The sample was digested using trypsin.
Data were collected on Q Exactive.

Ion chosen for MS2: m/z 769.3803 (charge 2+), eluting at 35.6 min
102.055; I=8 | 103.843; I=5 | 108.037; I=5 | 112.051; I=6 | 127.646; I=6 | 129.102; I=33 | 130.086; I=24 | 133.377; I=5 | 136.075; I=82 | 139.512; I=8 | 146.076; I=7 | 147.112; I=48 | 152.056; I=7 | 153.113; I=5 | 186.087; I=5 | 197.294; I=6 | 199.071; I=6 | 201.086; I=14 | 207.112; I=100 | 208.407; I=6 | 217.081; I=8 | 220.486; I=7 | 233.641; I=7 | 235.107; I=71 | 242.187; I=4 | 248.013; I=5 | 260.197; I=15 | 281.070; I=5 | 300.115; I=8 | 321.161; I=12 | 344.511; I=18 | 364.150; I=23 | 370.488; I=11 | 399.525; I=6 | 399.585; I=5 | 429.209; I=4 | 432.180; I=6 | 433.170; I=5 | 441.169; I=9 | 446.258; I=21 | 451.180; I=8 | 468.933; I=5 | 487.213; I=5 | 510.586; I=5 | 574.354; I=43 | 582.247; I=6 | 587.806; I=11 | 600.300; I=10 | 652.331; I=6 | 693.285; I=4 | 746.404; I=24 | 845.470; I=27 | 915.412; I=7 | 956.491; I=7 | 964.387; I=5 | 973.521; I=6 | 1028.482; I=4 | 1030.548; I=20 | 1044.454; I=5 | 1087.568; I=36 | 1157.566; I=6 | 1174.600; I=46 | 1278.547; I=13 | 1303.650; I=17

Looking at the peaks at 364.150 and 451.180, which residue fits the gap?
Subtraction gives 87.030, which matches the residue mass of serine (S) (87.032).

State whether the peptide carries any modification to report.
The answer is no.

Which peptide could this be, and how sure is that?
YAESGGQVGDKGELK - 99%

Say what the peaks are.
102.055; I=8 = imm. E | 103.843; I=5 = ? | 108.037; I=5 = ? | 112.051; I=6 = ? | 127.646; I=6 = ? | 129.102; I=33 = y(1)-H2O | 130.086; I=24 = y(1)-NH3 | 133.377; I=5 = ? | 136.075; I=82 = imm. Y | 139.512; I=8 = ? | 146.076; I=7 = ? | 147.112; I=48 = y(1) | 152.056; I=7 = ? | 153.113; I=5 = ? | 186.087; I=5 = internal GQ | 197.294; I=6 = ? | 199.071; I=6 = internal ES-H2O | 201.086; I=14 = internal AE | 207.112; I=100 = a(2) | 208.407; I=6 = ? | 217.081; I=8 = internal ES | 220.486; I=7 = ? | 233.641; I=7 = ? | 235.107; I=71 = b(2) | 242.187; I=4 = y(2)-H2O | 248.013; I=5 = ? | 260.197; I=15 = y(2) | 281.070; I=5 = ? | 300.115; I=8 = ? | 321.161; I=12 = ? | 344.511; I=18 = ? | 364.150; I=23 = b(3) | 370.488; I=11 = ? | 399.525; I=6 = ? | 399.585; I=5 = ? | 429.209; I=4 = ? | 432.180; I=6 = ? | 433.170; I=5 = b(4)-H2O | 441.169; I=9 = ? | 446.258; I=21 = y(4) | 451.180; I=8 = b(4) | 468.933; I=5 = ? | 487.213; I=5 = ? | 510.586; I=5 = ? | 574.354; I=43 = y(5) | 582.247; I=6 = ? | 587.806; I=11 = y(12)²⁺ | 600.300; I=10 = ? | 652.331; I=6 = y(13)²⁺ | 693.285; I=4 = b(7) | 746.404; I=24 = y(7) | 845.470; I=27 = y(8) | 915.412; I=7 = ? | 956.491; I=7 = y(9)-NH3 | 964.387; I=5 = b(10) | 973.521; I=6 = y(9) | 1028.482; I=4 = ? | 1030.548; I=20 = y(10) | 1044.454; I=5 = ? | 1087.568; I=36 = y(11) | 1157.566; I=6 = y(12)-NH3 | 1174.600; I=46 = y(12) | 1278.547; I=13 = b(13) | 1303.650; I=17 = y(13)